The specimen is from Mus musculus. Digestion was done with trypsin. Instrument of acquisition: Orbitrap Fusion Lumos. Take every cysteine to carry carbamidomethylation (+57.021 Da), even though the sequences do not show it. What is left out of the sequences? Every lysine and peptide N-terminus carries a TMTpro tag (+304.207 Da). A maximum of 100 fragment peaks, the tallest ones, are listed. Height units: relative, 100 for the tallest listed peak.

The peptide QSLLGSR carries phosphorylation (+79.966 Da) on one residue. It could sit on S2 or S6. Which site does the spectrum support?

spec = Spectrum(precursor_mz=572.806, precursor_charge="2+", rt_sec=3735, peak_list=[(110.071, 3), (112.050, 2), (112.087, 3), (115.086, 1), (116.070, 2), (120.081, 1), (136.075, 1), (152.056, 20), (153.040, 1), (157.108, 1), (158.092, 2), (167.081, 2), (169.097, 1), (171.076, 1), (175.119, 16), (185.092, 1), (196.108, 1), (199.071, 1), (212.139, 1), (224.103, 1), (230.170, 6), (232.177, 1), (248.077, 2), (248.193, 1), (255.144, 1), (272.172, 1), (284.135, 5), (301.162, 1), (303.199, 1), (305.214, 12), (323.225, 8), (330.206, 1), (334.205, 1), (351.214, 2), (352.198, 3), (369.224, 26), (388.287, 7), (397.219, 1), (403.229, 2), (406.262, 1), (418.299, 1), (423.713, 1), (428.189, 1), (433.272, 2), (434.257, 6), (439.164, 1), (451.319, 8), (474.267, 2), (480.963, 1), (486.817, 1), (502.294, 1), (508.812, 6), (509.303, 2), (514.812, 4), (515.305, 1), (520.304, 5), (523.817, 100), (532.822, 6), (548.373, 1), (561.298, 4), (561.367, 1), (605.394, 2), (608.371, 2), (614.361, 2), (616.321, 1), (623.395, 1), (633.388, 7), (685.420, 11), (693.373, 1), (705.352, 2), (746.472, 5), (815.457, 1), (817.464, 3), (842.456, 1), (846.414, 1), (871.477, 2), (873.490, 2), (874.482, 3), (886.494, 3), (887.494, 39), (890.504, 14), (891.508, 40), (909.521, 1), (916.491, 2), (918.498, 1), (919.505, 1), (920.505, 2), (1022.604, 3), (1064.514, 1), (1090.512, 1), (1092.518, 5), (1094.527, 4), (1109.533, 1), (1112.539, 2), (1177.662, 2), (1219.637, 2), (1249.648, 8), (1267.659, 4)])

Modification site S6, peptide QSLLGS(+79.97)R. The assignment to S6 agrees with b2 at 520.304, b3 at 633.388 and b4 at 746.472, while the assignment to S2 does not.

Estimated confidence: very likely, 95%
Ion assignments:
112.09,imm. R-NH3
157.11,y1-H2O
158.09,y1-NH3
175.12,y1
301.16,y3-H3PO4
305.21,intact tag
433.27,b1
502.29,b2-H2O
520.30,b2
523.82,precursor-H3PO4(2+)
605.39,a3
614.36,y6-H3PO4
633.39,b3
746.47,b4